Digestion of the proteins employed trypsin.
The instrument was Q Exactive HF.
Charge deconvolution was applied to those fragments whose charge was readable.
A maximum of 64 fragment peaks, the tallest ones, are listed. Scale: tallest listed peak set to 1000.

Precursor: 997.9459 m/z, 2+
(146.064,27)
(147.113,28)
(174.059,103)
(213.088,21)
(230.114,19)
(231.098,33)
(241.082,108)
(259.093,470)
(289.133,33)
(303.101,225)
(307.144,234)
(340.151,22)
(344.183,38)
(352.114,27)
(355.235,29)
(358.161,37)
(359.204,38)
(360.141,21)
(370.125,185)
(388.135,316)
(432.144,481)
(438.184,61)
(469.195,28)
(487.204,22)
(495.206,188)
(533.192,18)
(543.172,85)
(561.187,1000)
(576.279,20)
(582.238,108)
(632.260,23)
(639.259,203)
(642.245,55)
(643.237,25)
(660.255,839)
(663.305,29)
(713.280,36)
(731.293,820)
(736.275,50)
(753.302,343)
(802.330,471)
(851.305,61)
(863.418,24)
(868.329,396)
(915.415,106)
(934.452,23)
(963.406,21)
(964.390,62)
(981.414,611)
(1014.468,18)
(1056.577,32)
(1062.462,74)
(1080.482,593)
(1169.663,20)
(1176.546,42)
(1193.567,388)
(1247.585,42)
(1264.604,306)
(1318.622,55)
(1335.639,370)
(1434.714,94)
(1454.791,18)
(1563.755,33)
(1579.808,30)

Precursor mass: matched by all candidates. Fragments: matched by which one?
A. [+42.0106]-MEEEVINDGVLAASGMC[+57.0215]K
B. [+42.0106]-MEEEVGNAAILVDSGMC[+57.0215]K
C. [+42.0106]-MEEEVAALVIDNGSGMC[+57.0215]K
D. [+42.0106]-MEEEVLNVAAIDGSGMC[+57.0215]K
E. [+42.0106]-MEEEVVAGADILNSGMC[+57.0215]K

C

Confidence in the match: 99%
Explained peaks:
m/z 146.064: a1
m/z 147.113: y1
m/z 174.059: b1
m/z 231.098: int. EE-28
m/z 241.082: int. EE-18
m/z 259.093: int. EE
m/z 289.133: y2-18
m/z 303.101: b2
m/z 307.144: y2
m/z 340.151: int. EEV-18
m/z 355.235: int. VAAL
m/z 358.161: int. EEV
m/z 370.125: int. EEE-18
m/z 388.135: int. EEE
m/z 432.144: b3
m/z 438.184: y3
m/z 487.204: int. EEEV
m/z 495.206: y4
m/z 533.192: a4
m/z 543.172: b4-18
m/z 561.187: b4
m/z 582.238: y5
m/z 632.260: a5
m/z 639.259: y6
m/z 642.245: b5-18
m/z 660.255: b5
m/z 713.280: b6-18
m/z 731.293: b6
m/z 736.275: y7-17
m/z 753.302: y7
m/z 802.330: b7
m/z 851.305: y8-17
m/z 868.329: y8
m/z 915.415: b8
m/z 963.406: y9-18
m/z 964.390: y9-17
m/z 981.414: y9
m/z 1062.462: y10-18
m/z 1080.482: y10
m/z 1176.546: y11-17
m/z 1193.567: y11
m/z 1247.585: y12-17
m/z 1264.604: y12
m/z 1318.622: y13-17
m/z 1335.639: y13
m/z 1434.714: y14
m/z 1563.755: y15